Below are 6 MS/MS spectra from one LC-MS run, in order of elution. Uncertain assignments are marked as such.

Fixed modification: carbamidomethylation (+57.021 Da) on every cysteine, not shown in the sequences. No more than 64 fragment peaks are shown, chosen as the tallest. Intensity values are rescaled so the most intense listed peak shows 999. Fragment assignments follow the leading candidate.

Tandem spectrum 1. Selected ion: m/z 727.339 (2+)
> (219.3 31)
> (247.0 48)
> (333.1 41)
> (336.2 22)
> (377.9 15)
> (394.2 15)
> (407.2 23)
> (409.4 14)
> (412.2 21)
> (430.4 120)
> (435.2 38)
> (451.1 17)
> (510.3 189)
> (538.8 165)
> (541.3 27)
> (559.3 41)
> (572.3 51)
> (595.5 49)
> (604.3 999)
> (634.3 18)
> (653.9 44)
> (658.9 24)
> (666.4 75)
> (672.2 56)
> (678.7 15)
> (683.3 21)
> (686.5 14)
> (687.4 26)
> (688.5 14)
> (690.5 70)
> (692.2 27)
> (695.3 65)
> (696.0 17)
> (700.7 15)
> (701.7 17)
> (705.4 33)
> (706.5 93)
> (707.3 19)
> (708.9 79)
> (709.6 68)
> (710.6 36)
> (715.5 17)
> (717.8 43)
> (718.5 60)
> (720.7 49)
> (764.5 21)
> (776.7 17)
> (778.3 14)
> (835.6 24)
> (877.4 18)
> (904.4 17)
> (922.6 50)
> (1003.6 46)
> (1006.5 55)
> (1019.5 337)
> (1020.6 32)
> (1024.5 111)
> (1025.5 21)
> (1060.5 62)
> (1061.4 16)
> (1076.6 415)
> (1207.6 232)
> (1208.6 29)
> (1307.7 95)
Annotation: {"219.3": "a2", "430.4": "y4", "435.2": "b4", "510.3": "y9^2", "538.8": "y10^2", "559.3": "y5", "604.3": "y11^2", "653.9": "y12^2", "706.5": "y6", "707.3": "y6 isotope", "718.5": "precursor-H2O^2", "835.6": "y7", "922.6": "y8", "1006.5": "b9-H2O", "1019.5": "y9", "1020.6": "y9 isotope", "1024.5": "b9", "1025.5": "b9 isotope", "1076.6": "y10", "1207.6": "y11", "1208.6": "b11", "1307.7": "b12"}
Best hit: FVMGPSEM[+15.9949]EPSVK - 99%
Mods: oxidation on M8
Formula: C63H100N14O21S2
Order not fixed by the main ion series: P10-S11

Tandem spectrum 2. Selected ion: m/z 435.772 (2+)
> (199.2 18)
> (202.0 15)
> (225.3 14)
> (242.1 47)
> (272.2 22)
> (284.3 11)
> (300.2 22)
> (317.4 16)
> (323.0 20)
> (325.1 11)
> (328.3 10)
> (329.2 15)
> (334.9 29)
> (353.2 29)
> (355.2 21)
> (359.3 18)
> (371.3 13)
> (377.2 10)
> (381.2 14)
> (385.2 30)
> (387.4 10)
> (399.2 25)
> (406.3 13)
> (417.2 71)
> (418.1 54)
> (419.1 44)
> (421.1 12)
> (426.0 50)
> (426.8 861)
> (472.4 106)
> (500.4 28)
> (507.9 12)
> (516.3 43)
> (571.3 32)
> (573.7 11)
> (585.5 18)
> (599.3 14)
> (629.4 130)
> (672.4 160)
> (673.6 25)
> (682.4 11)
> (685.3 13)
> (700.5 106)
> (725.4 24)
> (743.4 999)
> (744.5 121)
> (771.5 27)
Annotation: no assignments
Best hit: unknown

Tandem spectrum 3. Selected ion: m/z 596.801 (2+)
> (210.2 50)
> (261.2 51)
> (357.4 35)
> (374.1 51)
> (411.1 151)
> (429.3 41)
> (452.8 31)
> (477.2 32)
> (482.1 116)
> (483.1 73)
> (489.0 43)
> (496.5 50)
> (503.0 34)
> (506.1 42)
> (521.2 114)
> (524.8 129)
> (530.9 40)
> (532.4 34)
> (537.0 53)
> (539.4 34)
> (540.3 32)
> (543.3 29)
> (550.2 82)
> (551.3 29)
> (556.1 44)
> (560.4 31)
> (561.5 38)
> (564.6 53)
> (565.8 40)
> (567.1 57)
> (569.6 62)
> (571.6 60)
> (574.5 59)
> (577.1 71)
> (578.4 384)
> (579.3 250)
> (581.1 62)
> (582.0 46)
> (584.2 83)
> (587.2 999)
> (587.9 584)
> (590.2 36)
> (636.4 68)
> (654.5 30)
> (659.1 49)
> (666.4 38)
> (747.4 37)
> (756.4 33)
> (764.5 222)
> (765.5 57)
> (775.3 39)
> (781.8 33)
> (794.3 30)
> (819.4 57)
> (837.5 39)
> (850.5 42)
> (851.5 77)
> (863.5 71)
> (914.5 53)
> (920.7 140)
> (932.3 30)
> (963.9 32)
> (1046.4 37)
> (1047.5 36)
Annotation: no assignments
Best hit: unidentified

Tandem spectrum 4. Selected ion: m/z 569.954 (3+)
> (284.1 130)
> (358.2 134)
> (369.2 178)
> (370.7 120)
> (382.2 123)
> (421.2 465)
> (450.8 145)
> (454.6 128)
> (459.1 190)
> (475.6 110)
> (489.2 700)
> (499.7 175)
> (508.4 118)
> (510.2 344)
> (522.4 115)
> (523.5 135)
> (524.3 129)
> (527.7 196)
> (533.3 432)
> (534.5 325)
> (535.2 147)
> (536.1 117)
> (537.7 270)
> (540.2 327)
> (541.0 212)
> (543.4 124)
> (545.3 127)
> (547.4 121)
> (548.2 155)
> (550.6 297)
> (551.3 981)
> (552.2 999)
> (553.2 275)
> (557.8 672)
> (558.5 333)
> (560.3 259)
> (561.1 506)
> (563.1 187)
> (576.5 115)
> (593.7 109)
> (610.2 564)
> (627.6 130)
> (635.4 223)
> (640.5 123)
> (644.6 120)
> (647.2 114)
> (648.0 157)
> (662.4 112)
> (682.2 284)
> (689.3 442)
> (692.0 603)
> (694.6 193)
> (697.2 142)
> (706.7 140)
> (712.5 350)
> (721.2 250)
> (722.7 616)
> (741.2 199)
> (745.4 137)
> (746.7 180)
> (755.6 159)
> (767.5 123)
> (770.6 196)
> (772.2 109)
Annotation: {"421.2": "b3", "489.2": "y5", "510.2": "b10^2", "557.8": "b11-H2O^2", "610.2": "b12^2", "644.6": "y14^2", "689.3": "y7", "767.5": "b16^2"}
Best hit: FCLPGSAASQLSGSVAR - 90%
Mods: only the fixed ones
Formula: C72H118N22O24S
Protein: Immunoglobulin superfamily, member 9B (Igsf9b, A0ABK0LEX9)
Order not fixed by the main ion series: F1-L3, P4-Q10, L11-S12, G13-A16

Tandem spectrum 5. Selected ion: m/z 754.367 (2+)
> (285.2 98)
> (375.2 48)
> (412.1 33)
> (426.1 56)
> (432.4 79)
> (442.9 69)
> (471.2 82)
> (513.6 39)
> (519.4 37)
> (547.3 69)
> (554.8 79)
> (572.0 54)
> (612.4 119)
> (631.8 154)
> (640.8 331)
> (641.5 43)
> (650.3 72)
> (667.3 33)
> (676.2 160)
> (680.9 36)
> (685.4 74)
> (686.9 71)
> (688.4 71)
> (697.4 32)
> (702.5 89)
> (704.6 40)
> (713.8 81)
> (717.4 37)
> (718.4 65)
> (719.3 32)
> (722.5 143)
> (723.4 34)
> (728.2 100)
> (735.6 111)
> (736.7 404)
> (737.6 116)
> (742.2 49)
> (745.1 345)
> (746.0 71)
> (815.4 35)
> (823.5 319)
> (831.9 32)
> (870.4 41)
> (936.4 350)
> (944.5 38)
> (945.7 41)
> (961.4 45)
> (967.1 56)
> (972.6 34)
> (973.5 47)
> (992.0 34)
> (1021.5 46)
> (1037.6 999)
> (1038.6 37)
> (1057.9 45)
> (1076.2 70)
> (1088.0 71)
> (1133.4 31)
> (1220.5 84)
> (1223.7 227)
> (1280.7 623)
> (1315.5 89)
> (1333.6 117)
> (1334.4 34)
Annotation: {"285.2": "b3", "375.2": "y3", "432.4": "y4", "471.2": "b4", "519.4": "y9^2", "547.3": "y5", "612.4": "y10^2", "631.8": "y11-H2O^2", "640.8": "y11^2", "667.3": "b6-H2O", "676.2": "y6", "685.4": "b6", "697.4": "y12^2", "745.1": "precursor-H2O^2", "815.4": "b7-NH3", "823.5": "y7", "936.4": "y8", "944.5": "b8-NH3", "961.4": "b8", "1037.6": "y9", "1038.6": "y9 isotope", "1133.4": "b10", "1220.5": "b11", "1223.7": "y10", "1280.7": "y11", "1315.5": "b12-H2O", "1333.6": "b12", "1334.4": "b12 isotope"}
Best hit: NLGWTLM[+15.9949]EDGSIR - 99%
Mods: oxidation on M7
Formula: C64H102N18O22S
Order not fixed by the main ion series: none

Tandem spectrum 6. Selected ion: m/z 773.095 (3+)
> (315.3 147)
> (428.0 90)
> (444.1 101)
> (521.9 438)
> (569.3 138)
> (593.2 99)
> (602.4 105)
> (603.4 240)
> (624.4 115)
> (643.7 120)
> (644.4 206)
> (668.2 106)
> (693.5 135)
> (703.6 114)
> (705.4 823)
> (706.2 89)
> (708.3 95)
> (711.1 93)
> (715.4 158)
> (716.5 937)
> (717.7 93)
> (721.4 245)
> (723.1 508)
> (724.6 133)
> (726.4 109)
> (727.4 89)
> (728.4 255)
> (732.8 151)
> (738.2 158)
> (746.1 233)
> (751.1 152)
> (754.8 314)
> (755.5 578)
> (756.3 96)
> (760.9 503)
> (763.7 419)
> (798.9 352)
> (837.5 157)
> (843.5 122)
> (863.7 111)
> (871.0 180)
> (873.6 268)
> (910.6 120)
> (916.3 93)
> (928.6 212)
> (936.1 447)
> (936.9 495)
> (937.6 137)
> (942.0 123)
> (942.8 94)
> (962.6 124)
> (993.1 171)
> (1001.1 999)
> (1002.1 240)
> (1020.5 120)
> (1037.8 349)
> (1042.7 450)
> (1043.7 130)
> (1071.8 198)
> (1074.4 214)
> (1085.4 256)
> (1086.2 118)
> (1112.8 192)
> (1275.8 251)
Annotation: {"315.3": "y3", "444.1": "y4", "603.4": "y11^2", "644.4": "y6", "715.4": "b15^2", "723.1": "y14^2", "837.5": "b17^2", "873.6": "b9", "928.6": "y9-NH3 or b19-H2O^2", "937.6": "b19^2", "942.0": "y18^2", "1037.8": "b21^2", "1042.7": "y10", "1043.7": "y10 isotope", "1074.4": "y21^2", "1086.2": "b22^2", "1112.8": "b12", "1275.8": "b13"}
Best hit: GLPPAPLQVPAAYPGMLSLEAPK - 90%
Mods: none
Formula: C108H173N25O29S
Order not fixed by the main ion series: G1-L2, P3-A5, P6-V9, P10-A12, P14-G15, M16-L17, S18-L19

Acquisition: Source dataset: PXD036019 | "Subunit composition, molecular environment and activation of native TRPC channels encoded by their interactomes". Species listed for the study: Mus musculus and Rattus norvegicus. The study characterises the subunit composition and interactomes of native TRPC channel complexes in rodent brain by affinity purification of solubilised plasma membrane fractions with TRPC isoform-specific antibodies, followed by LC-MS/MS. Purifications from rat and mouse brain use different detergents, and purifications from TRPC knockout mouse brains serve as specificity controls. Recorded for this sample: material: brain plasma membrane-enriched fraction; genotype: TRPC6 knockout; extract: solubilised in ComplexioLyte CL-91. The digesting enzyme was trypsin. Fragment m/z values are accurate only to about 0.5.